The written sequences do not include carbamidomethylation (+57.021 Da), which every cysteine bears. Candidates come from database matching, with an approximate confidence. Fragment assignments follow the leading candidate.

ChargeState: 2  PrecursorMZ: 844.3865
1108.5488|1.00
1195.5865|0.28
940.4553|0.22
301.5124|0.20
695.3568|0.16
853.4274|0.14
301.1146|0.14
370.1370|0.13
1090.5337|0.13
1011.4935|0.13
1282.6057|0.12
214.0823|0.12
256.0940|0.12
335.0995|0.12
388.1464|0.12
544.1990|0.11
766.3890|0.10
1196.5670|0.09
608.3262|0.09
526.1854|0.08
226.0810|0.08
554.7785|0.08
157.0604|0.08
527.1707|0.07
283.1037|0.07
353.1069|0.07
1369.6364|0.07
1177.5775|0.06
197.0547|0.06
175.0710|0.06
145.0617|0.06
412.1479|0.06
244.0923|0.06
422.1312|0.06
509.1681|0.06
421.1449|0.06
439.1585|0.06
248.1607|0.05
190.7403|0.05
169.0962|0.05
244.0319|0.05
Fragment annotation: 1108.5488 [y12]; 1195.5865 [y13]; 940.4553 [y10]; 695.3568 [y7]; 853.4274 [y9]; 301.1146 [b4-H2O]; 1090.5337 [y12-H2O]; 1011.4935 [y11]; 1282.6057 [y14]; 214.0823 [b3-H2O]; 388.1464 [b5-H2O]; 766.3890 [y8]; 608.3262 [y6]; 554.7785 [y12^2+]; 157.0604 [internal SS-H2O]; 1369.6364 [y15]; 1177.5775 [y13-H2O]; 175.0710 [internal SS]; 145.0617 [b2]; 248.1607 [y2]; 169.0962 [internal PA]
Proposed peptide: GSSSSSSPASSASSTTATK
P(correct): 99%
Modifications: none | Elemental formula: C64H110N20O33 | Intensity explained: 66% | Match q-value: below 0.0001 | Residues the ladder does not order: G1-S2, S14-A17, T18-K19

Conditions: Sample origin: Streptomyces peucetius subsp. caesius. The sample was digested using trypsin. Measured on Q Exactive HF (HCD).